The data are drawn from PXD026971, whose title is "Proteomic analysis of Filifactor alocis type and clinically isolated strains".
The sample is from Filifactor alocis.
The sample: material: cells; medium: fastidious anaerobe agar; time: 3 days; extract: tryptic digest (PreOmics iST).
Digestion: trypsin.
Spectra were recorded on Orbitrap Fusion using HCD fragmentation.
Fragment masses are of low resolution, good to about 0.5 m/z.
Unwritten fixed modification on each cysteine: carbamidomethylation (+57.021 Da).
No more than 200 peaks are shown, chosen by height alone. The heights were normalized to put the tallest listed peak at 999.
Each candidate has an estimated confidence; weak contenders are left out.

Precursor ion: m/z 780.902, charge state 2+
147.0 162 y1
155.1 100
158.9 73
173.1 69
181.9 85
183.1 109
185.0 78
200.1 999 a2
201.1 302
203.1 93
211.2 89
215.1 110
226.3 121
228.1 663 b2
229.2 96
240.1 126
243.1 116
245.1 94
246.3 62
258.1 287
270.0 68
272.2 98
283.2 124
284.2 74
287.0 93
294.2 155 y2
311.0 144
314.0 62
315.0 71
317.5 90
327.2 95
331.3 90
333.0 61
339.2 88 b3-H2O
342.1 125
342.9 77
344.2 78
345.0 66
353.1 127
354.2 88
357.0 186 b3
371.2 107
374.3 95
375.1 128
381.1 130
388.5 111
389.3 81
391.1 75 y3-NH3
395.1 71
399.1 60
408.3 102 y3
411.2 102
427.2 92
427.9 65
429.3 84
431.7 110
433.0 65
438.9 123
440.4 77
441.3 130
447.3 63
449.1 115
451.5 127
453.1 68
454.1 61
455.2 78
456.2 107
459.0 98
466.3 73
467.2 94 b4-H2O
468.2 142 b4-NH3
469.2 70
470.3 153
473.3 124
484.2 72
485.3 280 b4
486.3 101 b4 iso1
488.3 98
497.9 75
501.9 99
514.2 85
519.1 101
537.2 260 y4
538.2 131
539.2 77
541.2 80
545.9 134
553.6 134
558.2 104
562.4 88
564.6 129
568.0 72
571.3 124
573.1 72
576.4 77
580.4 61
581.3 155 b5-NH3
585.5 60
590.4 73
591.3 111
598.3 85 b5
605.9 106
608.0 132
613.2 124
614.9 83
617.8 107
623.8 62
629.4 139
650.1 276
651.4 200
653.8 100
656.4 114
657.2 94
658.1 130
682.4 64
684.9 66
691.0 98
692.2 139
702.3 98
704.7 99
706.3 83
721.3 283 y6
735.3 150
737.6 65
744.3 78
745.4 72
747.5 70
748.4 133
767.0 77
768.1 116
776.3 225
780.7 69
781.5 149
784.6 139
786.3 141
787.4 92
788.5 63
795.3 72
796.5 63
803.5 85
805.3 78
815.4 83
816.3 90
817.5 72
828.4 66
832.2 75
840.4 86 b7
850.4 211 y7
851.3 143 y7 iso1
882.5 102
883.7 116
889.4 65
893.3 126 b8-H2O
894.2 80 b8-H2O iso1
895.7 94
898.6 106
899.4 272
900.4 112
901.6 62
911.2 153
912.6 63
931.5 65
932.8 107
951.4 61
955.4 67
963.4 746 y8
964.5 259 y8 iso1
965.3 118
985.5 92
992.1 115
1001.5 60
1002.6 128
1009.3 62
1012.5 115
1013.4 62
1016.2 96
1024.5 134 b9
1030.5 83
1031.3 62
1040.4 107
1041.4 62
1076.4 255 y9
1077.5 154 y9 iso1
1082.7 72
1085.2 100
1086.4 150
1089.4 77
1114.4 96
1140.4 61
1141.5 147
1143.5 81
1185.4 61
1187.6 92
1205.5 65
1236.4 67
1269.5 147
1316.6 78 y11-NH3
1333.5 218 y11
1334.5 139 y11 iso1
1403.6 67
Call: NIEQILEAIENM[+15.9949]K
ID confidence: firm, 99%
Formula: C66H113N17O24S; Matched intensity: 28%; Bond coverage: 10 of 12; Protein match: Large ribosomal subunit protein bL12 (rplL, D6GQ77); Residues: 2-14